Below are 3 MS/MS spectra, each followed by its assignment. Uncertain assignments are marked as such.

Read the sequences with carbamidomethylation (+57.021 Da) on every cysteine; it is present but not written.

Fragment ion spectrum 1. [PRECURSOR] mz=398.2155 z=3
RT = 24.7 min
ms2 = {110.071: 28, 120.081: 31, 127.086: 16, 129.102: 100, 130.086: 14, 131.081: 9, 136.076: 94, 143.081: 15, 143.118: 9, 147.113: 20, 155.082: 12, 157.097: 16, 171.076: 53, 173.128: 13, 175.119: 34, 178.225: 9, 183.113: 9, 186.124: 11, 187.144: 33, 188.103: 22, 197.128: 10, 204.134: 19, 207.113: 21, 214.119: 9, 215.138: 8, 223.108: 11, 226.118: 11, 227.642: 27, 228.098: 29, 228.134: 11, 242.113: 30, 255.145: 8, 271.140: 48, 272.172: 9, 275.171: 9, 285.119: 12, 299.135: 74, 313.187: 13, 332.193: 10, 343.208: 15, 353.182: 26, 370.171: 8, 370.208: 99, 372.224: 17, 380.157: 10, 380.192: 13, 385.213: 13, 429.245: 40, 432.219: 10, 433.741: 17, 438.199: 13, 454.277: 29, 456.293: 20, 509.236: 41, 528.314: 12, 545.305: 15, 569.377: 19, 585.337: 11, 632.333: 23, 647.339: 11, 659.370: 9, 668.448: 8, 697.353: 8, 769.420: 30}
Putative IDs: {"QLNGTYAIAGGK": "70%", "PGVEANPGPLNK": "10%"}
More than one sequence is compatible with the scan.
Peaks accounted for for the first candidate:
mz,ion
147.113,y1
204.134,y2
131.081,y3 2+
332.193,y4
129.102,y1-H2O
130.086,y1-NH3
186.124,y2-H2O
136.076,immonium Y

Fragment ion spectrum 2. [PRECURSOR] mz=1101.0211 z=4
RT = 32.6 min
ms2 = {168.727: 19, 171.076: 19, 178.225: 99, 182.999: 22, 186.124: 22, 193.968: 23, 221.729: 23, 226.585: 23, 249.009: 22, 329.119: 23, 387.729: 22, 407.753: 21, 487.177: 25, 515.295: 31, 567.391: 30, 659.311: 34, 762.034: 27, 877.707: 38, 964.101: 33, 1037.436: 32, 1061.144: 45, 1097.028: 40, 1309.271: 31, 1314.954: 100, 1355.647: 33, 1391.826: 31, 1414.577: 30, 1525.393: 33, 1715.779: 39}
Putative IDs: no peptide assigned

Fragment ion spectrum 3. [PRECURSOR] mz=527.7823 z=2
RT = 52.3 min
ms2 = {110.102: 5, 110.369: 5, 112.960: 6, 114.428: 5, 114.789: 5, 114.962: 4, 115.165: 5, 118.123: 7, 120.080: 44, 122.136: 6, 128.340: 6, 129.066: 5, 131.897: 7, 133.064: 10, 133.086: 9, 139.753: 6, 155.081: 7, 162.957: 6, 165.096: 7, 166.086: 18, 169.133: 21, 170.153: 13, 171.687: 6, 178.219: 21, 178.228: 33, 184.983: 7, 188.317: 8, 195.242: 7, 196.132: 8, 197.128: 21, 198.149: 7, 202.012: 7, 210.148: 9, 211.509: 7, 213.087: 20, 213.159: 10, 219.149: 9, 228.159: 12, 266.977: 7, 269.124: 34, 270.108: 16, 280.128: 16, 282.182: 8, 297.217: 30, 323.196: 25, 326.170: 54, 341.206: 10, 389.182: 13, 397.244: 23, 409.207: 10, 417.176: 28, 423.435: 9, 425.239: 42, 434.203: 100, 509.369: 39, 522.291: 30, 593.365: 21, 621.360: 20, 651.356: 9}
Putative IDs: unidentified

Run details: Sample from Homo sapiens. The protease used was trypsin. Measured on Orbitrap Fusion Lumos (HCD).